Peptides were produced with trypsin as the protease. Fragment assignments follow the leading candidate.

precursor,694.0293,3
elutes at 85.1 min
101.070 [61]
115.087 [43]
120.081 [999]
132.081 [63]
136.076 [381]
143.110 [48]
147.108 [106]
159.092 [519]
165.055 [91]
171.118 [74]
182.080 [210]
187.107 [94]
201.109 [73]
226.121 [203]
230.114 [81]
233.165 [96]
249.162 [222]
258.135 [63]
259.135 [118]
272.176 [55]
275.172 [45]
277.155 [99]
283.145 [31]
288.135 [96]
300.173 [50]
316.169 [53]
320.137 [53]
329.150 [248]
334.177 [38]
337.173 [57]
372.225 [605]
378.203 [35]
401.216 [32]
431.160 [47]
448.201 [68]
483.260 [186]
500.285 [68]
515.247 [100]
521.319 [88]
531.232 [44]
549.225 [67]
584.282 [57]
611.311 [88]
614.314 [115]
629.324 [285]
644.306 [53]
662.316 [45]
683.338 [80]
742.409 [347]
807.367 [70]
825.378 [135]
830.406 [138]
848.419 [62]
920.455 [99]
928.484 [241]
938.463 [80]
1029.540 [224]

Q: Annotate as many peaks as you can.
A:
y2 275.172
y3 372.225
y4 500.285
y5 629.324
y6 742.409
y7 928.484
y8 1029.540
b2 277.155
b3 378.203
b7 825.378
b8 938.463
y4-NH3 483.260
y5-H2O 611.311
b7-H2O 807.367
b8-H2O 920.455
a2 249.162
int. QP 226.121
int. TQ 230.114
int. WL-CO 272.176
int. TW 288.135
int. WL 300.173
int. LTW 401.216
imm(Q) 101.070
imm(F) 120.081
imm(Y) 136.076
imm(W) 159.092

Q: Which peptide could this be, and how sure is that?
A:
  LYTQGFDILTWLEQPQK: 99%

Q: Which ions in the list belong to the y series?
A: y2, y3, y4, y5, y6, y7 and y8.

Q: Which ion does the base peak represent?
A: What appears at m/z 120.081 is imm(F), namely the immonium ion of phenylalanine.

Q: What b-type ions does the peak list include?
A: b2, b3, b7 and b8.